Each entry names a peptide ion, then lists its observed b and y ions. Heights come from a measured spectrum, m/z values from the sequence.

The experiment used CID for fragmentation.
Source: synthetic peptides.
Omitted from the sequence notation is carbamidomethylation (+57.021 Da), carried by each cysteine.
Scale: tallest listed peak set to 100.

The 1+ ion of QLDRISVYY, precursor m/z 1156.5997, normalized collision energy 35
(345.14, 1) (y2)
(357.18, 1) (b3)
(444.21, 1) (y3)
(513.28, 3) (b4)
(531.24, 2) (y4)
(626.36, 1) (b5)
(644.33, 1) (y5)
(713.39, 3) (b6)
(800.43, 100) (y6)
(812.46, 6) (b7)
(915.46, 8) (y7)
(975.53, 55) (b8)
(1028.54, 2) (y8)

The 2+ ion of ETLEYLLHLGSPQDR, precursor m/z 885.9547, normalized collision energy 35
(290.15, 1) (y2)
(344.18, 1) (b3)
(418.20, 1) (y3)
(455.23, 9) (y8++)
(473.22, 3) (b4)
(511.77, 1) (y9++)
(515.26, 25) (y4)
(568.31, 4) (y10++)
(585.31, 1) (b10++)
(602.29, 29) (y5)
(636.29, 4) (b5)
(649.85, 15) (y11++)
(659.31, 100) (y6)
(677.36, 1) (b12++)
(714.37, 6) (y12++)
(741.39, 1) (b13++)
(749.37, 12) (b6)
(770.91, 12) (y13++)
(772.39, 69) (y7)
(798.90, 1) (b14++)
(821.43, 8) (y14++)
(862.46, 10) (b7)
(909.45, 95) (y8)
(999.51, 36) (b8)
(1022.54, 48) (y9)
(1112.60, 59) (b9)
(1135.62, 26) (y10)
(1169.62, 20) (b10)
(1256.65, 17) (b11)
(1298.69, 13) (y11)
(1353.70, 1) (b12)
(1427.73, 3) (y12)
(1481.76, 2) (b13)
(1540.81, 1) (y13)
(1596.79, 17) (b14)

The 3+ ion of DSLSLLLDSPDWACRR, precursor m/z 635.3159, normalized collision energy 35
(203.07, 1) (b2)
(246.13, 1) (y3++)
(281.65, 1) (y4++)
(316.15, 3) (b3)
(331.22, 1) (y2)
(374.69, 13) (y5++)
(403.18, 6) (b4)
(432.20, 1) (y6++)
(480.73, 17) (y7++)
(491.25, 1) (y3)
(516.27, 9) (b5)
(524.24, 34) (y8++)
(562.29, 7) (y4)
(581.76, 58) (y9++)
(629.35, 5) (b6)
(638.30, 1) (y10++)
(694.84, 100) (y11++)
(742.43, 14) (b7)
(748.37, 3) (y5)
(751.38, 48) (y12++)
(794.90, 99) (y13++)
(851.44, 30) (y14++)
(857.46, 6) (b8)
(865.41, 2) (b15++)
(894.96, 2) (y15++)
(944.49, 2) (b9)
(960.45, 1) (y7)
(1041.55, 1) (b10)
(1047.48, 1) (y8)

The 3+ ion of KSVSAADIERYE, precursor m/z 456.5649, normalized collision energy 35
(148.06, 15) (y1)
(158.10, 1) (b3++)
(216.13, 1) (b2)
(234.12, 1) (y3++)
(237.14, 1) (b5++)
(272.66, 6) (b6++)
(298.64, 6) (y4++)
(311.12, 13) (y2)
(315.20, 4) (b3)
(330.17, 15) (b7++)
(355.18, 33) (y5++)
(386.71, 48) (b8++)
(402.23, 9) (b4)
(412.69, 21) (y6++)
(448.21, 52) (y7++)
(451.23, 7) (b9++)
(467.22, 30) (y3)
(473.27, 12) (b5)
(483.73, 1) (y8++)
(527.25, 2) (y9++)
(529.29, 25) (b10++)
(544.31, 16) (b6)
(596.27, 100) (y4)
(610.82, 90) (b11++)
(620.30, 6) (y11++)
(659.34, 65) (b7)
(709.35, 10) (y5)
(772.42, 6) (b8)
(824.38, 5) (y6)
(895.42, 1) (y7)

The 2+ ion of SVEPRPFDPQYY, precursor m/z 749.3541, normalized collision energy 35
(316.15, 2) (b3)
(345.14, 11) (y2)
(407.22, 1) (b7++)
(413.20, 1) (b4)
(464.73, 1) (b8++)
(473.20, 1) (y3)
(513.26, 1) (b9++)
(543.26, 1) (y8++)
(569.30, 7) (b5)
(570.26, 29) (y4)
(577.29, 9) (b10++)
(591.78, 17) (y9++)
(656.30, 9) (y10++)
(658.82, 100) (b11++)
(666.36, 1) (b6)
(685.28, 4) (y5)
(813.43, 6) (b7)
(832.35, 1) (y6)
(928.45, 35) (b8)
(929.40, 15) (y7)
(1025.51, 1) (b9)
(1085.51, 1) (y8)
(1153.56, 21) (b10)
(1182.56, 8) (y9)
(1311.60, 2) (y10)
(1316.63, 1) (b11)

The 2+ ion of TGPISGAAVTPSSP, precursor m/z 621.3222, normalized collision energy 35
(203.10, 3) (y2)
(256.13, 1) (b3)
(290.13, 1) (y3)
(369.21, 5) (b4)
(387.19, 13) (y4)
(456.25, 1) (b5)
(488.24, 88) (y5)
(513.27, 2) (b6)
(584.30, 6) (b7)
(587.30, 4) (y6)
(655.34, 4) (b8)
(658.34, 4) (y7)
(729.38, 1) (y8)
(754.41, 100) (b9)
(786.40, 2) (y9)
(855.46, 22) (b10)
(873.43, 5) (y10)
(952.51, 1) (b11)
(986.52, 1) (y11)
(1039.54, 6) (b12)
(1083.57, 1) (y12)
(1126.57, 21) (b13)

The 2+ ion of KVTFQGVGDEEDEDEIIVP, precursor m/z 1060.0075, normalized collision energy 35
(328.22, 1) (y3)
(329.22, 1) (b3)
(441.31, 1) (y4)
(476.29, 7) (b4)
(570.35, 1) (y5)
(604.35, 10) (b5)
(653.30, 1) (b12++)
(661.37, 1) (b6)
(685.38, 1) (y6)
(760.44, 5) (b7)
(775.34, 1) (b14++)
(814.42, 3) (y7)
(817.46, 2) (b8)
(839.86, 5) (b15++)
(896.40, 17) (b16++)
(929.45, 6) (y8)
(932.48, 3) (b9)
(952.94, 56) (b17++)
(1002.48, 100) (b18++)
(1187.53, 2) (y10)
(1190.57, 1) (b11)
(1302.56, 3) (y11)
(1305.60, 2) (b12)
(1359.58, 1) (y12)
(1434.64, 1) (b13)
(1458.65, 1) (y13)
(1515.67, 1) (y14)
(1549.67, 1) (b14)
(1643.73, 1) (y15)
(1678.71, 1) (b15)
(1790.80, 1) (y16)
(1791.79, 3) (b16)
(1904.88, 5) (b17)

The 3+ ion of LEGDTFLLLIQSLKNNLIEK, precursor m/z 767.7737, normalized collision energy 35
(243.13, 30) (b2)
(276.16, 6) (y2)
(300.16, 7) (b3)
(308.69, 3) (y5++)
(389.24, 10) (y3)
(415.18, 9) (b4)
(429.76, 3) (y7++)
(486.30, 6) (y8++)
(502.32, 5) (y4)
(516.23, 5) (b5)
(616.37, 6) (y5)
(650.39, 20) (y11++)
(663.30, 15) (b6)
(706.93, 21) (y12++)
(730.41, 21) (y6)
(776.38, 3) (b7)
(786.46, 3) (b14++)
(843.48, 6) (b15++)
(858.50, 5) (y7)
(889.47, 7) (b8)
(893.55, 57) (y15++)
(900.50, 7) (b16++)
(944.07, 62) (y16++)
(971.59, 4) (y8)
(1001.58, 29) (y17++)
(1002.55, 16) (b9)
(1013.58, 8) (b18++)
(1058.62, 8) (y9)
(1078.10, 6) (b19++)
(1094.61, 100) (y19++)
(1115.63, 3) (b10)
(1186.68, 3) (y10)
(1243.69, 2) (b11)
(1299.76, 2) (y11)
(1330.73, 1) (b12)
(1443.81, 1) (b13)
(1525.93, 1) (y13)
(1786.08, 1) (y15)
(1913.07, 1) (b17)

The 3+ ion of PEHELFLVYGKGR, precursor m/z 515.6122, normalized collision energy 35
(175.12, 9) (y1)
(209.13, 3) (y4++)
(227.10, 8) (b2)
(232.14, 3) (y2)
(247.11, 1) (b4++)
(290.66, 12) (y5++)
(340.20, 6) (y6++)
(360.24, 6) (y3)
(364.16, 3) (b3)
(377.18, 5) (b6++)
(417.26, 21) (y4)
(433.72, 14) (b7++)
(470.27, 9) (y8++)
(483.26, 19) (b8++)
(493.20, 17) (b4)
(526.82, 3) (y9++)
(580.32, 46) (y5)
(591.34, 19) (y10++)
(593.30, 2) (b10++)
(606.29, 8) (b5)
(657.35, 3) (b11++)
(659.87, 100) (y11++)
(679.39, 20) (y6)
(685.86, 4) (b12++)
(724.39, 18) (y12++)
(753.36, 15) (b6)
(792.47, 3) (y7)
(866.44, 19) (b7)
(939.54, 1) (y8)
(965.51, 7) (b8)
(1052.63, 2) (y9)
(1128.57, 1) (b9)
(1181.67, 1) (y10)

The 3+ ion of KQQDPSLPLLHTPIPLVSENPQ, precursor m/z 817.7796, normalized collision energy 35
(244.13, 7) (y2)
(257.16, 1) (b2)
(299.15, 1) (b5++)
(342.67, 1) (b6++)
(358.17, 2) (y3)
(385.22, 1) (b3)
(399.21, 1) (b7++)
(447.74, 1) (b8++)
(487.21, 1) (y4)
(500.25, 3) (b4)
(504.28, 1) (b9++)
(574.25, 7) (y5)
(597.30, 1) (b5)
(629.35, 1) (b11++)
(673.32, 2) (y6)
(679.88, 3) (b12++)
(684.33, 1) (b6)
(722.89, 1) (y13++)
(728.40, 1) (b13++)
(779.44, 1) (y14++)
(784.94, 42) (b14++)
(786.40, 7) (y7)
(797.42, 3) (b7)
(827.96, 1) (y15++)
(833.47, 1) (b15++)
(883.45, 13) (y8)
(884.50, 5) (y16++)
(890.01, 9) (b16++)
(894.47, 1) (b8)
(939.55, 44) (b17++)
(976.55, 3) (y18++)
(983.06, 5) (b18++)
(996.54, 1) (y9)
(1007.55, 1) (b9)
(1047.58, 16) (b19++)
(1093.59, 1) (y10)
(1104.60, 100) (b20++)
(1120.64, 1) (b10)
(1153.13, 2) (b21++)
(1194.64, 1) (y11)
(1257.69, 1) (b11)
(1331.70, 1) (y12)
(1358.74, 1) (b12)
(1444.78, 1) (y13)
(1568.88, 1) (b14)
(1779.02, 1) (b16)

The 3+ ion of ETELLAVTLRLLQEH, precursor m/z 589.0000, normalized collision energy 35
(207.09, 1) (y3++)
(231.10, 1) (b2)
(263.63, 1) (y4++)
(285.12, 2) (y2)
(320.18, 1) (y5++)
(360.14, 1) (b3)
(398.23, 6) (y6++)
(413.18, 4) (y3)
(473.22, 1) (b4)
(505.29, 67) (y8++)
(526.26, 7) (y4)
(554.83, 56) (y9++)
(563.83, 2) (b10++)
(590.35, 1) (y10++)
(620.37, 1) (b11++)
(639.35, 37) (y5)
(646.89, 100) (y11++)
(657.35, 1) (b6)
(676.91, 1) (b12++)
(703.43, 21) (y12++)
(756.41, 1) (b7)
(767.95, 25) (y13++)
(795.45, 2) (y6)
(805.46, 1) (b14++)
(818.48, 1) (y14++)
(857.46, 1) (b8)
(908.53, 1) (y7)
(970.55, 1) (b9)
(1009.58, 3) (y8)
(1108.65, 1) (y9)
(1126.65, 1) (b10)
(1179.68, 1) (y10)
(1352.81, 1) (b12)

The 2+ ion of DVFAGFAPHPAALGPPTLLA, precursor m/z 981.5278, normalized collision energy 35
(316.22, 1) (y3)
(362.17, 1) (b3)
(417.27, 1) (y4)
(433.21, 1) (b4)
(490.23, 2) (b5)
(514.32, 1) (y5)
(520.25, 3) (b10++)
(555.77, 1) (b11++)
(579.34, 4) (y12++)
(591.29, 4) (b12++)
(611.38, 11) (y6)
(627.86, 1) (y13++)
(637.30, 8) (b6)
(663.38, 2) (y14++)
(668.40, 9) (y7)
(676.34, 1) (b14++)
(708.34, 14) (b7)
(724.87, 1) (b15++)
(736.92, 2) (y15++)
(765.43, 6) (y16++)
(773.40, 3) (b16++)
(781.48, 6) (y8)
(800.95, 4) (y17++)
(805.39, 2) (b8)
(823.92, 6) (b17++)
(852.52, 6) (y9)
(874.48, 8) (y18++)
(880.46, 48) (b18++)
(923.56, 9) (y10)
(937.00, 100) (b19++)
(942.45, 6) (b9)
(1020.61, 3) (y11)
(1039.50, 1) (b10)
(1110.54, 5) (b11)
(1157.67, 3) (y12)
(1181.57, 10) (b12)
(1254.72, 31) (y13)
(1294.66, 21) (b13)
(1325.76, 18) (y14)
(1351.68, 15) (b14)
(1448.73, 2) (b15)
(1472.83, 3) (y15)
(1529.85, 6) (y16)
(1545.78, 1) (b16)
(1600.88, 1) (y17)
(1646.83, 1) (b17)
(1747.95, 1) (y18)
(1759.92, 1) (b18)

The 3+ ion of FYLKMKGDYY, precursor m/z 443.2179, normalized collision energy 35
(182.08, 100) (y1)
(311.14, 88) (b2)
(323.15, 1) (y5++)
(342.18, 2) (b5++)
(345.14, 11) (y2)
(388.67, 6) (y6++)
(406.23, 4) (b6++)
(424.22, 16) (b3)
(434.74, 5) (b7++)
(452.72, 6) (y7++)
(460.17, 1) (y3)
(492.25, 19) (b8++)
(517.19, 1) (y4)
(552.32, 8) (b4)
(590.79, 58) (y9++)
(645.29, 2) (y5)
(683.36, 3) (b5)
(776.33, 6) (y6)
(811.45, 1) (b6)
(868.47, 1) (b7)
(904.42, 1) (y7)
(983.50, 1) (b8)
(1017.51, 1) (y8)